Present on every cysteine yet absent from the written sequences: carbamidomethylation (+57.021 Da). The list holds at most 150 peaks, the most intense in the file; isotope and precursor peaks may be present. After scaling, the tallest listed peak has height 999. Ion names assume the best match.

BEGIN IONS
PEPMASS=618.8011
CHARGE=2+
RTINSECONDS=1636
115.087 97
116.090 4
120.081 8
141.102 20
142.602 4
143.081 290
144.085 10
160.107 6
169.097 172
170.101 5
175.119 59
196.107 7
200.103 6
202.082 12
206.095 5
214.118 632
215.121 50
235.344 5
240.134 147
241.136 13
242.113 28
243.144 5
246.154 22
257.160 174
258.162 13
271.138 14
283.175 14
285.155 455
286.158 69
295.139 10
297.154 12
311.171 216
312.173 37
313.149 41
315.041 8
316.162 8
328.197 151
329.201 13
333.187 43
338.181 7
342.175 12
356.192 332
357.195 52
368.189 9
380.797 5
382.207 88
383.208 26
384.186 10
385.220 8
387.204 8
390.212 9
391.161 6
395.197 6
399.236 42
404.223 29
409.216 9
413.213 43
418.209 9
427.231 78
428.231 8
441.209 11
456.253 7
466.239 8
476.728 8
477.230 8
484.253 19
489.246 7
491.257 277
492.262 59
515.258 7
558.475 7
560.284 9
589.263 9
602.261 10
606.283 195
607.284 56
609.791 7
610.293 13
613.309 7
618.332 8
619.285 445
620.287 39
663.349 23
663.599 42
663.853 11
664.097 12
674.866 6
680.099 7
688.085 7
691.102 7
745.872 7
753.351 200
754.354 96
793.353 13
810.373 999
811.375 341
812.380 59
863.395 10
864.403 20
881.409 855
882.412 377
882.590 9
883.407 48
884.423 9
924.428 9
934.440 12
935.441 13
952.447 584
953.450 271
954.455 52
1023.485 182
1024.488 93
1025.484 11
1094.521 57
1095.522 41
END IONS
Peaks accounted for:
115.087 → a2
116.090 → a2 iso1
120.081 → immonium F
143.081 → b2
144.085 → b2 iso1
175.119 → y1
196.107 → b3-H2O
200.103 → internal AAG
214.118 → b3
215.121 → b3 iso1
246.154 → y2
257.160 → a4
258.162 → a4 iso1
271.138 → internal AAAG
285.155 → b4
286.158 → b4 iso1
316.162 → y3-NH3
328.197 → a5
329.201 → a5 iso1
333.187 → y3
338.181 → b5-H2O
356.192 → b5
357.195 → b5 iso1
391.161 → internal AGFD
399.236 → a6
404.223 → y4
409.216 → b6-H2O
427.231 → b6
428.231 → b6 iso1
441.209 → y9(2+)
456.253 → a7
466.239 → b7-H2O
476.728 → y10(2+)
477.230 → y10(2+) iso1
484.253 → b7
491.257 → y5
492.262 → y5 iso1
606.283 → y6
607.284 → y6 iso1
609.791 → precursor-H2O(2+)
610.293 → precursor-NH3(2+)
613.309 → b8-H2O
753.351 → y7
754.354 → y7 iso1
793.353 → y8-NH3
810.373 → y8
811.375 → y8 iso1
812.380 → y8 iso2
863.395 → y9-H2O
881.409 → y9
882.412 → y9 iso1
934.440 → y10-H2O
935.441 → y10-H2O iso1
952.447 → y10
953.450 → y10 iso1
954.455 → y10 iso2
1023.485 → y11
1024.488 → y11 iso1
1025.484 → y11 iso2
1094.521 → y12
1095.522 → y12 iso1
Possible identities:
1. AAAAAAGFDSASAR, confident
Modified residues: none
Share of listed intensity explained: 81%
Backbone bonds with an ion: 12 of 13
Protein's organism: Homo sapiens
Measured neutral mass: 1235.588 Da
Order not fixed by the main ion series: none

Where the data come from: The material is from Homo sapiens. The spectra were recorded with HCD fragmentation.